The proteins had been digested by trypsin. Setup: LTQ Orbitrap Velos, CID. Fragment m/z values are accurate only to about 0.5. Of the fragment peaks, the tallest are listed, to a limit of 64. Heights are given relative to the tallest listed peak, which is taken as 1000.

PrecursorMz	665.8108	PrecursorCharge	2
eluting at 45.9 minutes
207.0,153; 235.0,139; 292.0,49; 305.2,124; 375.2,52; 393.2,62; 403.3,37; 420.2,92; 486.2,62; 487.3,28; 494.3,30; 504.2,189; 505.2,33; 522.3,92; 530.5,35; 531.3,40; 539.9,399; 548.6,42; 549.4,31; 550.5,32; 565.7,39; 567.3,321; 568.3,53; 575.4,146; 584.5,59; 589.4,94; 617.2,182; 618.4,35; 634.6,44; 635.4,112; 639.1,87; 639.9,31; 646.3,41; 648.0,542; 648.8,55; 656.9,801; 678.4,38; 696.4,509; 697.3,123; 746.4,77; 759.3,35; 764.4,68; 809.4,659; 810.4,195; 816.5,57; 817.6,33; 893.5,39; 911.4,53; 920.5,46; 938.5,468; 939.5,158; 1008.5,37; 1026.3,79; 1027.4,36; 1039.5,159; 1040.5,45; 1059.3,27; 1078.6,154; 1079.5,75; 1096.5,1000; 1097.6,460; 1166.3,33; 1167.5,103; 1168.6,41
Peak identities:
y3+: 305.2
y4+: 420.2
y5+: 567.3
y6+: 696.4
y7+: 809.4
y8+: 938.5
y9+: 1039.5
y10+: 1096.5
y11+: 1167.5
y11++: 584.5
b2+: 235.0
b3+: 292.0
b4+: 393.2
b5+: 522.3
b6+: 635.4
b7+: 764.4
b8+: 911.4
b9+: 1026.3
y4-NH3+: 403.3
y6-H2O+: 678.4
y8-H2O+: 920.5
y10-H2O+: 1078.6
y10-H2O++: 539.9
y11-H2O++: 575.4
b4-H2O+: 375.2
b5-H2O+: 504.2
b6-H2O+: 617.2
b7-H2O+: 746.4
b8-H2O+: 893.5
b9-H2O+: 1008.5
a2+: 207.0
a5+: 494.3
prec-H2O++: 656.9
y5+ iso1: 568.3
b6-H2O+ iso1: 618.4
y6+ iso1: 697.3
y7+ iso1: 810.4
y8+ iso1: 939.5
b9+ iso1: 1027.4
y9+ iso1: 1040.5
y10+ iso1: 1097.6
y11+ iso1: 1168.6
Likeliest peptide: YAGTELEFDGTK (near certain)
Mods: none; Precursor error: -1.4 ppm; Matched intensity: 84%; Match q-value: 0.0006; Measured neutral mass: 1329.607 Da